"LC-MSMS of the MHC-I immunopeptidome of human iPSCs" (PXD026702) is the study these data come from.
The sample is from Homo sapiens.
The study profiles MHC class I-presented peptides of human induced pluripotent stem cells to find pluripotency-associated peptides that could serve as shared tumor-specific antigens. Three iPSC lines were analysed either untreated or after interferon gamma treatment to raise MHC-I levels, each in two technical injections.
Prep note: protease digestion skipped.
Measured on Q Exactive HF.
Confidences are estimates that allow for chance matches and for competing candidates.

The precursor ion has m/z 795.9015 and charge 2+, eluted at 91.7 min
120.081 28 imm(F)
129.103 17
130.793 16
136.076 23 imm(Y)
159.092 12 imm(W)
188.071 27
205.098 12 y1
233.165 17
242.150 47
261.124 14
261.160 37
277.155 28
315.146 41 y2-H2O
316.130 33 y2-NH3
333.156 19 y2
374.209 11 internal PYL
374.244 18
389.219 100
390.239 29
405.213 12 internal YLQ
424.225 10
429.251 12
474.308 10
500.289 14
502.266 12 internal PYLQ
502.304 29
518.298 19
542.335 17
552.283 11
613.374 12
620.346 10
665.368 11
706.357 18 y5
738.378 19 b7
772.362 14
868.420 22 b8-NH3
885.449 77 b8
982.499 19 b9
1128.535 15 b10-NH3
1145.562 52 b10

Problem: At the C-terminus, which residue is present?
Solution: Tryptophan, W.

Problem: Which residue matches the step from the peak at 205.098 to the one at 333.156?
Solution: Gap: 128.058 | Match: glutamine (Q) | Residue mass: 128.059

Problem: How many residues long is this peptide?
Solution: Number of residues: 13.

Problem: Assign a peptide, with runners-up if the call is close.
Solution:
1. LPVEQGNFPYLQW (near certain, 99%)

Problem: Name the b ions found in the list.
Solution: b7, b8, b9 and b10.

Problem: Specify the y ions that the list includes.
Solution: y1, y2 and y5.

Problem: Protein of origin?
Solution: Protein CutA (CUTA, O60888), residues 151 to 163.